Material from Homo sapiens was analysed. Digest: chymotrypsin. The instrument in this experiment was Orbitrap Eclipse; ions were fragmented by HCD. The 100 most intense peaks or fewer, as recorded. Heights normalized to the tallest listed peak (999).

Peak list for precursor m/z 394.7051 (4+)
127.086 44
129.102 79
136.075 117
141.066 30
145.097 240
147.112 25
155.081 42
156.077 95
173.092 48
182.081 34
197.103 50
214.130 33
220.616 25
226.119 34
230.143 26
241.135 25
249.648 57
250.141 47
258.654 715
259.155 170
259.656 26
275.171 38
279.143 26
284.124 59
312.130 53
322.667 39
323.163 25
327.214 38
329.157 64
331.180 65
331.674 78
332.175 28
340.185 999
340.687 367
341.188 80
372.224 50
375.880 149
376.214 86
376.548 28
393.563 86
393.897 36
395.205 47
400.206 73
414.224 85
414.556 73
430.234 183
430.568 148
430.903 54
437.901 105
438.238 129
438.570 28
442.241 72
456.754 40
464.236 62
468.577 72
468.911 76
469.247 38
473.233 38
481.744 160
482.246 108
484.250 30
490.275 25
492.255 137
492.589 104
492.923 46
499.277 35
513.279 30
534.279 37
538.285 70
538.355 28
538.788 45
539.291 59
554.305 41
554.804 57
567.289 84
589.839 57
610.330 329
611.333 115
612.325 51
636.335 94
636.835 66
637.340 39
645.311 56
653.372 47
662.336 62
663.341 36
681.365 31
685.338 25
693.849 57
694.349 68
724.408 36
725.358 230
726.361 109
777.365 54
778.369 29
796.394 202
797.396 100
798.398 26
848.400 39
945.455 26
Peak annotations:
- y1, 182.08
- y5²⁺, 340.19
- y8²⁺, 481.74
- y9²⁺, 538.29
- y11³⁺, 430.23
- y12³⁺, 468.58
- y13³⁺, 492.26
- b2, 173.09
- y4-NH3, 534.28
- y5-NH3, 662.34
- y5-NH3²⁺, 331.67
- y6-NH3, 777.37
- y7-NH3, 848.40
- y8-NH3, 945.46
- y8-NH3²⁺, 473.23
- y11-NH3²⁺, 636.34
- y12-NH3²⁺, 693.85
- b2-H2O, 155.08
- b7-NH3, 694.35
- a2, 145.10
- PAD internal, 284.12
- GRL internal, 327.21
- DGR internal, 329.16
- DGRL internal, 442.24
- immonium Y, 136.08
- y5-NH3²⁺ isotope, 332.18
- y5²⁺ isotope, 340.69
- y5²⁺ 2nd isotope, 341.19
- y11³⁺ isotope, 430.57
- y11³⁺ 2nd isotope, 430.90
- y12³⁺ isotope, 468.91
- y12³⁺ 2nd isotope, 469.25
- y8²⁺ isotope, 482.25
- y13³⁺ isotope, 492.59
- y13³⁺ 2nd isotope, 492.92
- y9²⁺ isotope, 538.79
- y9²⁺ 2nd isotope, 539.29
- y11-NH3²⁺ isotope, 636.84
- y11-NH3²⁺ 2nd isotope, 637.34
- y5-NH3 isotope, 663.34
- y6-NH3 isotope, 778.37
Top candidate: TADGRLPADQRRGY (very high)
Modifications: none
Molecular formula: C65H106N24O22
Monoisotopic mass: 1574.7914 Da
Precursor mass error: -0.0 ppm
Share of listed intensity explained: 48%
Cleavages seen: 7 of 13
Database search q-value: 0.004
Neutral mass: 1574.791 Da
Order not fixed by the main ion series: G4-R5, P7-D9, Q10-G13